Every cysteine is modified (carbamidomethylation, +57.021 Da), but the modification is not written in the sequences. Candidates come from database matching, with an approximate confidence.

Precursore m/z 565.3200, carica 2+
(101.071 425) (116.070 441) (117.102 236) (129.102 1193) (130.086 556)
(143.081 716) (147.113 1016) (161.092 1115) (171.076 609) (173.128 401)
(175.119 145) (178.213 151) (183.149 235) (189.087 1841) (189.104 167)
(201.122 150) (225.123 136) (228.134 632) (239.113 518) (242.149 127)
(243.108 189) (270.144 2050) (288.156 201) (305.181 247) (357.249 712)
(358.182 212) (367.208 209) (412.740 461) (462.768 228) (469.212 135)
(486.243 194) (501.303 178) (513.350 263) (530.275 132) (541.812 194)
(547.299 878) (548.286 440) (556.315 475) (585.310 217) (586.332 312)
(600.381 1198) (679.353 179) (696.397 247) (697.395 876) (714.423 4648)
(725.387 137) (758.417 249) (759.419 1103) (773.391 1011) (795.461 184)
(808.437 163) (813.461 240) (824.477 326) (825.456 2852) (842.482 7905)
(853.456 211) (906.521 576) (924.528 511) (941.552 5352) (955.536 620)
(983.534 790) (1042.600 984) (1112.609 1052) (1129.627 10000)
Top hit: STVQNSRPIK 0.99
PTMs: none; Formula: C47H84N16O16; Bond coverage: 8 of 9; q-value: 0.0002; Residues the ladder does not order: P8-I9
Assignments:
147.113	y1
357.249	y3
513.350	y4
600.381	y5
714.423	y6
842.482	y7
941.552	y8
1042.600	y9
189.087	b2
288.156	b3
773.391	b7
983.534	b9
129.102	y1-H2O
130.086	y1-NH3
697.395	y6-NH3
824.477	y7-H2O
825.456	y7-NH3
412.740	y7-H2O++
924.528	y8-NH3
462.768	y8-NH3++
171.076	b2-H2O
270.144	b3-H2O
161.092	a2
955.536	a9
556.315	precursor-H2O++
1129.627	precursor
173.128	int. TV-CO
201.122	int. TV
228.134	int. VQ
243.108	int. QN
358.182	int. NSR
486.243	int. QNSR
101.071	Imm-Q

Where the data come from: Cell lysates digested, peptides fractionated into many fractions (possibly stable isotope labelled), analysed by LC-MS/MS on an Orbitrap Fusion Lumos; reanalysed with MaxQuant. Sample conditions: material: cells. Protease used: trypsin. Source instrument: Orbitrap Fusion Lumos.